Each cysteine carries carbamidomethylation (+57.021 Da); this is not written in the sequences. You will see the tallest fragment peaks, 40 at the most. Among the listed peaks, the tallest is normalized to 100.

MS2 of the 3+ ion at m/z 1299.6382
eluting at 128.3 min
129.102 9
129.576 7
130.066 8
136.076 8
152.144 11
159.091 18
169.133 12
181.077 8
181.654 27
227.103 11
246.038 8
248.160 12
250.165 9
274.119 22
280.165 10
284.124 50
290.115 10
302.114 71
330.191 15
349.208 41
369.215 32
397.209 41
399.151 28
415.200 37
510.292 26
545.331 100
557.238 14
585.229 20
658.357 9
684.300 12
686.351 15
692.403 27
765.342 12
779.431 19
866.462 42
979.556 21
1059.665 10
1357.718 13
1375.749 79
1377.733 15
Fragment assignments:
  545.331 y(5)
  1375.749 y(13)
  302.114 b(2)
  284.124 internal PAD
  866.462 y(8)
  349.208 y(3)
  397.209 internal PEGL
  415.200 b(3)
  369.215 internal LGTP
  399.151 internal PADD
  692.403 y(6)
  510.292 internal PEGLI
  274.119 a(2)
  979.556 y(9)
  585.229 internal PADDW
  779.431 y(7)
  159.091 imm W
  686.351 b(6)
  684.300 internal PADDWV
  248.160 y(2)
  227.103 internal PE
  290.115 internal SMA
  658.357 a(6)
  129.102 y(1)-18
  136.076 imm Y
Candidate sequences:
* DWLLGTPADDWVSMAVVSDGSYGVPEGLISSFPVTTK: 90%
Theoretical neutral mass: 3895.8866 Da | Intensity explained: 81% | Species: Mycobacterium tuberculosis | Precursor neutral mass: 3895.893 Da

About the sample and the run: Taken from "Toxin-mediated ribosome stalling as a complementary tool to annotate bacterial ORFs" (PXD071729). The origin of the sample is Mycobacterium tuberculosis H37Rv. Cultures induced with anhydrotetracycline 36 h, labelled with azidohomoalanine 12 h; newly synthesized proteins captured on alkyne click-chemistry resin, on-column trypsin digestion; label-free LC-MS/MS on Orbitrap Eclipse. Enzyme used for proteolysis: trypsin. Which instrument? Orbitrap Eclipse.